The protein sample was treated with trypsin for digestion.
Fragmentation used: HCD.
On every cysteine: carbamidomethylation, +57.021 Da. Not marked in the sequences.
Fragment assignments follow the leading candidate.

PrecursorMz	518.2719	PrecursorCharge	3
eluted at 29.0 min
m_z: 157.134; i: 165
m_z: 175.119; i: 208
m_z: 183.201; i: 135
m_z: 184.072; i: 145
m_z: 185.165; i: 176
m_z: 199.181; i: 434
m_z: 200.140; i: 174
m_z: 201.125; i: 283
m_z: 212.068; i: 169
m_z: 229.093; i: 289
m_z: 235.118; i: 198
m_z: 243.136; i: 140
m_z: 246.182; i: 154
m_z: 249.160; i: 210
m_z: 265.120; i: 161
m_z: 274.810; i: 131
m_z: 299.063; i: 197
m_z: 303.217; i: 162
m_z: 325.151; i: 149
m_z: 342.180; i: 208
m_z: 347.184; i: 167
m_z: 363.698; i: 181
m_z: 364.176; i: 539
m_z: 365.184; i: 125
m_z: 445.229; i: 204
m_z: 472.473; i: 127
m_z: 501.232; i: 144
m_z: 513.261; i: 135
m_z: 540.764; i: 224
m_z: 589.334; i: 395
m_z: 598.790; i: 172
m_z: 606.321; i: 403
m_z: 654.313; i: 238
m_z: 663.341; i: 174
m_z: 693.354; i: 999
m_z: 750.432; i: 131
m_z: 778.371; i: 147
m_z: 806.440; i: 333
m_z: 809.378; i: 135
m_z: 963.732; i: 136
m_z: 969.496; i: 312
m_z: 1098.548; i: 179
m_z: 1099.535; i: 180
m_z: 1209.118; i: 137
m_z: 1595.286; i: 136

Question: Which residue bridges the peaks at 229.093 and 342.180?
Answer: Observed difference: 113.087. Matching residue: leucine or isoleucine (L/I). Residue mass: 113.084.

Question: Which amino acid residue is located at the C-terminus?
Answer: That is lysine (K).

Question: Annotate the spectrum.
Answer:
mz,ion
303.217,y2 +RK
606.321,y5 +STD
693.354,y6 +S
347.184,y6++
806.440,y7 +I
969.496,y8 +Y
1098.548,y9 +E
229.093,b2 +NN
342.180,b3 +L
540.764,y9-H2O++
212.068,b2-NH3
325.151,b3-NH3

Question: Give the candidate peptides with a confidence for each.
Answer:
1) NNLIEYISSTDRK (0.99)

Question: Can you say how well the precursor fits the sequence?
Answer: The m/z calculates to 518.2704, so the error is +2.9 ppm.

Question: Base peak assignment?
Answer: The peak at m/z 693.354 is assigned to y6, which represents the last 6 residues (SSTDRK), charge 1+.